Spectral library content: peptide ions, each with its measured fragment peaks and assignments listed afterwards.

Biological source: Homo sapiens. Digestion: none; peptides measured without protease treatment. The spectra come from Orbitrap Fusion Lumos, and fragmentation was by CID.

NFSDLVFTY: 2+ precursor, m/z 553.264
Peak: 151.055 / 1;
Peak: 151.067 / 1;
Peak: 151.078 / 6;
Peak: 151.091 / 6;
Peak: 151.102 / 1;
Peak: 178.261 / 17;
Peak: 182.081 / 6 y1;
Peak: 249.123 / 5 internal FT;
Peak: 283.129 / 5 y2;
Peak: 335.677 / 1;
Peak: 367.113 / 2;
Peak: 371.227 / 1;
Peak: 386.306 / 3;
Peak: 392.219 / 8;
Peak: 428.317 / 1;
Peak: 430.197 / 92 y3;
Peak: 446.325 / 1;
Peak: 448.342 / 1;
Peak: 462.726 / 1;
Peak: 464.337 / 4;
Peak: 473.345 / 2;
Peak: 493.266 / 28;
Peak: 516.314 / 2;
Peak: 517.208 / 1;
Peak: 524.988 / 2;
Peak: 525.772 / 3;
Peak: 529.266 / 8 y4;
Peak: 531.229 / 2;
Peak: 532.250 / 3;
Peak: 534.779 / 1;
Peak: 535.078 / 2;
Peak: 535.155 / 1;
Peak: 535.216 / 3;
Peak: 535.253 / 7;
Peak: 537.989 / 1;
Peak: 557.285 / 1;
Peak: 566.095 / 1;
Peak: 577.260 / 7 b5;
Peak: 579.292 / 4;
Peak: 612.285 / 23;
Peak: 613.389 / 1;
Peak: 627.249 / 1;
Peak: 631.399 / 4;
Peak: 658.320 / 1 b6-H2O;
Peak: 659.303 / 5 b6-NH3;
Peak: 676.331 / 100 b6;
Peak: 713.334 / 8;
Peak: 823.399 / 6 b7;
Peak: 826.396 / 5 y7-H2O;
Peak: 858.474 / 3;
Peak: 923.467 / 3;
Peak: 924.452 / 9 b8;
Peak: 939.523 / 1
Chance of being right: 0.99

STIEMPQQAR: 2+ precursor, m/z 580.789
Peak: 178.258 / 17;
Peak: 182.081 / 1;
Peak: 186.123 / 3;
Peak: 243.133 / 5 internal IE;
Peak: 246.155 / 4 y2;
Peak: 284.160 / 13 b3-H2O;
Peak: 338.182 / 5;
Peak: 374.174 / 3 internal IEM;
Peak: 374.214 / 3 y3;
Peak: 377.182 / 2;
Peak: 403.218 / 1 a4;
Peak: 413.202 / 8 b4-H2O;
Peak: 431.213 / 19 b4;
Peak: 451.668 / 3;
Peak: 452.250 / 4;
Peak: 473.698 / 4;
Peak: 486.256 / 5;
Peak: 486.750 / 23 y8++;
Peak: 489.719 / 3;
Peak: 503.281 / 3;
Peak: 505.189 / 2;
Peak: 515.725 / 16;
Peak: 523.300 / 2;
Peak: 526.233 / 8;
Peak: 528.226 / 2;
Peak: 544.243 / 18 b5-H2O;
Peak: 562.254 / 36 b5;
Peak: 562.300 / 2;
Peak: 562.741 / 3;
Peak: 562.796 / 5;
Peak: 563.426 / 2;
Peak: 599.326 / 100 y5;
Peak: 604.328 / 7;
Peak: 632.334 / 1;
Peak: 642.298 / 1;
Peak: 644.374 / 1;
Peak: 656.327 / 1;
Peak: 662.775 / 6;
Peak: 682.312 / 1;
Peak: 687.980 / 2;
Peak: 688.313 / 3;
Peak: 692.984 / 4;
Peak: 698.654 / 19;
Peak: 698.989 / 20;
Peak: 717.418 / 1;
Peak: 719.320 / 7;
Peak: 725.674 / 4;
Peak: 726.010 / 4;
Peak: 730.367 / 47 y6;
Peak: 736.002 / 1;
Peak: 741.671 / 5;
Peak: 742.000 / 6;
Peak: 768.852 / 4;
Peak: 782.324 / 3;
Peak: 783.325 / 6;
Peak: 787.367 / 1 b7;
Peak: 805.233 / 3;
Peak: 859.409 / 29 y7;
Peak: 915.427 / 4 b8;
Peak: 945.387 / 4;
Peak: 946.391 / 21;
Peak: 961.336 / 3;
Peak: 972.496 / 6 y8;
Peak: 986.461 / 3 b9
Chance of being right: 0.99

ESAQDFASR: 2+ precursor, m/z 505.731
Peak: 151.075 / 4;
Peak: 151.087 / 9;
Peak: 175.119 / 11 y1;
Peak: 178.262 / 14;
Peak: 186.124 / 3;
Peak: 200.103 / 10 internal AQ;
Peak: 224.103 / 8;
Peak: 262.151 / 67 y2;
Peak: 270.107 / 5 b3-H2O;
Peak: 279.097 / 6;
Peak: 281.051 / 4;
Peak: 283.048 / 5;
Peak: 287.135 / 8 internal SAQ;
Peak: 298.103 / 5;
Peak: 301.057 / 5;
Peak: 328.111 / 7;
Peak: 333.188 / 100 y3;
Peak: 353.169 / 5 y6-H2O++;
Peak: 356.691 / 10;
Peak: 357.192 / 24;
Peak: 362.174 / 13 y6++;
Peak: 366.197 / 5;
Peak: 370.171 / 4;
Peak: 380.155 / 4;
Peak: 389.180 / 4 y7-NH3++;
Peak: 391.213 / 23;
Peak: 397.692 / 16 y7++;
Peak: 398.167 / 43 b4-H2O;
Peak: 398.743 / 3;
Peak: 417.035 / 4;
Peak: 419.706 / 8;
Peak: 448.276 / 10;
Peak: 474.224 / 4;
Peak: 478.716 / 8;
Peak: 479.208 / 10;
Peak: 480.256 / 55 y4;
Peak: 487.230 / 14;
Peak: 487.721 / 33;
Peak: 487.769 / 6;
Peak: 488.259 / 7;
Peak: 489.056 / 7;
Peak: 513.193 / 56 b5-H2O;
Peak: 531.205 / 4 b5;
Peak: 577.274 / 4 y5-H2O;
Peak: 595.283 / 94 y5;
Peak: 632.268 / 7;
Peak: 642.253 / 4;
Peak: 643.236 / 6;
Peak: 643.353 / 4;
Peak: 644.355 / 7;
Peak: 660.262 / 46 b6-H2O;
Peak: 675.343 / 5;
Peak: 706.317 / 4 y6-NH3;
Peak: 714.273 / 6;
Peak: 717.408 / 5;
Peak: 723.341 / 9 y6;
Peak: 730.384 / 3;
Peak: 731.299 / 43 b7-H2O;
Peak: 731.385 / 8;
Peak: 781.421 / 5;
Peak: 794.377 / 11 y7;
Peak: 796.240 / 12;
Peak: 818.334 / 7 b8-H2O;
Peak: 838.407 / 5
Chance of being right: 0.99

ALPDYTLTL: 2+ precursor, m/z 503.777
Peak: 133.086 / 3;
Peak: 151.080 / 7;
Peak: 151.088 / 9;
Peak: 157.133 / 8 a2;
Peak: 177.112 / 16;
Peak: 178.261 / 45;
Peak: 185.128 / 10 b2;
Peak: 215.138 / 10 y2-H2O;
Peak: 221.084 / 10;
Peak: 221.138 / 10;
Peak: 223.107 / 7;
Peak: 233.149 / 27 y2;
Peak: 265.164 / 15;
Peak: 281.051 / 65;
Peak: 283.176 / 3;
Peak: 299.061 / 70;
Peak: 309.191 / 15;
Peak: 327.201 / 5;
Peak: 341.018 / 6;
Peak: 346.233 / 33 y3;
Peak: 353.216 / 7;
Peak: 359.028 / 6;
Peak: 371.227 / 7;
Peak: 393.704 / 3;
Peak: 397.242 / 10;
Peak: 402.710 / 30;
Peak: 411.716 / 7;
Peak: 415.036 / 28;
Peak: 415.253 / 23;
Peak: 424.717 / 5;
Peak: 428.250 / 13;
Peak: 429.270 / 8 y4-H2O;
Peak: 438.228 / 12;
Peak: 447.281 / 86 y4;
Peak: 451.231 / 7;
Peak: 458.179 / 4;
Peak: 459.280 / 22;
Peak: 468.232 / 3;
Peak: 469.171 / 3;
Peak: 469.205 / 15;
Peak: 469.242 / 15;
Peak: 469.276 / 3;
Peak: 480.745 / 6;
Peak: 485.144 / 3;
Peak: 485.207 / 3;
Peak: 485.294 / 6;
Peak: 485.769 / 11;
Peak: 486.177 / 5;
Peak: 486.210 / 3;
Peak: 486.272 / 16;
Peak: 487.217 / 6;
Peak: 560.271 / 100 b5;
Peak: 580.277 / 11;
Peak: 661.319 / 46 b6;
Peak: 691.328 / 3 internal PDYTLT;
Peak: 756.392 / 5 b7-H2O;
Peak: 774.401 / 33 b7;
Peak: 784.401 / 18;
Peak: 804.414 / 32 y7-H2O;
Peak: 822.424 / 35 y7;
Peak: 841.427 / 4;
Peak: 848.428 / 3;
Peak: 857.447 / 3 b8-H2O;
Peak: 875.450 / 38 b8
Chance of being right: 0.99

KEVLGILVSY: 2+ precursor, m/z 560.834
Peak: 151.081 / 9;
Peak: 151.088 / 5;
Peak: 165.054 / 5;
Peak: 178.259 / 30;
Peak: 182.081 / 23 y1;
Peak: 184.170 / 10;
Peak: 269.113 / 14 y2;
Peak: 295.165 / 8;
Peak: 296.124 / 4;
Peak: 310.176 / 5;
Peak: 334.176 / 2;
Peak: 358.186 / 4;
Peak: 377.219 / 9;
Peak: 393.298 / 4;
Peak: 394.274 / 4;
Peak: 394.310 / 15;
Peak: 402.212 / 9;
Peak: 407.229 / 2;
Peak: 415.254 / 4;
Peak: 447.223 / 3;
Peak: 449.203 / 3;
Peak: 457.244 / 2;
Peak: 458.275 / 100;
Peak: 459.188 / 5;
Peak: 460.255 / 12;
Peak: 469.751 / 9;
Peak: 470.298 / 6 b4;
Peak: 475.238 / 4;
Peak: 478.764 / 5;
Peak: 481.265 / 19 y4;
Peak: 492.188 / 3;
Peak: 495.748 / 27;
Peak: 504.239 / 6;
Peak: 521.016 / 2;
Peak: 538.744 / 4;
Peak: 539.238 / 3;
Peak: 542.302 / 4;
Peak: 542.711 / 3;
Peak: 543.153 / 2;
Peak: 543.228 / 12;
Peak: 543.301 / 72;
Peak: 566.991 / 5;
Peak: 572.492 / 6;
Peak: 577.345 / 4;
Peak: 609.269 / 2;
Peak: 640.404 / 21 b6;
Peak: 651.375 / 2 y6;
Peak: 661.355 / 5;
Peak: 663.336 / 2;
Peak: 673.318 / 2;
Peak: 714.342 / 8;
Peak: 715.379 / 6;
Peak: 753.487 / 6 b7;
Peak: 786.402 / 5;
Peak: 792.393 / 5;
Peak: 810.404 / 17;
Peak: 827.427 / 15;
Peak: 843.437 / 5;
Peak: 852.556 / 25 b8;
Peak: 859.448 / 4;
Peak: 938.502 / 52;
Peak: 939.595 / 4 b9;
Peak: 949.468 / 6;
Peak: 1007.472 / 5
Chance of being right: 0.99